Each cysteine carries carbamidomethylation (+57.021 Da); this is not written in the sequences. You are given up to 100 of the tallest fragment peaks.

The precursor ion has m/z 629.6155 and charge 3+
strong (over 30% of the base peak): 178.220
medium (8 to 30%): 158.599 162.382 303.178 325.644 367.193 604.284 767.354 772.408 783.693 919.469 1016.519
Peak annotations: {"303.18": "y2 +QR", "604.28": "y4 +WD", "767.35": "y5 +Y"}
Rank 1: IQEDYNDK(gg)YWDQR (90%)
Formula: C82H115N23O29
Precursor error: +0.8 ppm
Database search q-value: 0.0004
Protein match: Gamma-tubulin complex component 2 (TUBGCP2, Q9BSJ2)
Protein positions: 419-431
Observed mass: 1885.825 Da

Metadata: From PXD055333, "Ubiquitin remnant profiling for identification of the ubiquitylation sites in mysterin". Sample origin: Homo sapiens. The proteins underwent trypsin digestion. Instrument: Orbitrap Fusion Lumos; fragmentation: HCD.